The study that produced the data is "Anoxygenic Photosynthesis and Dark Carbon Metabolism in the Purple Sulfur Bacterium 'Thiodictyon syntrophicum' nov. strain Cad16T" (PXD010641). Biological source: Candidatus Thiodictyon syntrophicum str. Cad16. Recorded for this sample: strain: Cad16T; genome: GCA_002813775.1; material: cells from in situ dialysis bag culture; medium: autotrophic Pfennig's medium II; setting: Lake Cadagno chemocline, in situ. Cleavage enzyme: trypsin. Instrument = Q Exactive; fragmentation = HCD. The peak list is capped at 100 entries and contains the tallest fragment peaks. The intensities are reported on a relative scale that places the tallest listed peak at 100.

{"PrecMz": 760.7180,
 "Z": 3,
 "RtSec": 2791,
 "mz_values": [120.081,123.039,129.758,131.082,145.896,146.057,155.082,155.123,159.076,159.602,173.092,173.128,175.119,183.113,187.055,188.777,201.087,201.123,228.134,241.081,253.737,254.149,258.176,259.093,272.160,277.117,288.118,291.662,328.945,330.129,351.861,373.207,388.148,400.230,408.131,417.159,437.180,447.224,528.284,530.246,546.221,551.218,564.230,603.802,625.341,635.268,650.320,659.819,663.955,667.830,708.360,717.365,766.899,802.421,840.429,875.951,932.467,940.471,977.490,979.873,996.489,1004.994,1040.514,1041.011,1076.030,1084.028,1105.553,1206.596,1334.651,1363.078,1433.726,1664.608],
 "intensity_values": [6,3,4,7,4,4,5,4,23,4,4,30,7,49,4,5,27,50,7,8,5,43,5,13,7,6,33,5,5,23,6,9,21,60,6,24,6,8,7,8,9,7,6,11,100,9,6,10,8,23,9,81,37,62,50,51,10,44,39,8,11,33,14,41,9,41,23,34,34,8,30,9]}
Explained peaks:
y1 +R 175.119
y3 +PQ 400.230
y4 +Q 528.284
y5 +P 625.341
y7 +SQ 840.429
y8 +H 977.490
y9 +Q 1105.553
y10 +T 1206.596
y10(2+) 603.802
y11 +Q 1334.651
y11(2+) 667.830
y12 +V 1433.726
y12(2+) 717.365
y13(2+) +V 766.899
y14(2+) +A 802.421
y15(2+) +F 875.951
y16(2+) +E 940.471
y17(2+) +E 1004.994
y18(2+) +A 1040.514
y19(2+) +S 1084.028
b2 +IS 201.123
b3 +A 272.160
b5 +EE 530.246
y12-H2O(2+) 708.360
y17-NH3(2+) 996.489
b2-H2O 183.113
b3-H2O 254.149
a2 173.128
int SA-CO 131.082
int SA 159.076
int AE-CO 173.092
int AE 201.087
int VQ 228.134
int EE-H2O 241.081
int EE 259.093
int EF 277.117
int SAE 288.118
int AEE 330.129
int SAEE 417.159
int EFAV 447.224
imm F 120.081
Proposed peptide: ISAEEFAVVQTQHSQPQPQR, probability 99%
Modifications: none
Chemical formula: C98H154N30O33
Explained intensity: 83%
Backbone bonds with an ion: 17 of 19
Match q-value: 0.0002
Protein's organism: Candidatus Thiodictyon
Observed mass: 2279.132 Da
Residues the ladder does not order: S14-Q15, P18-Q19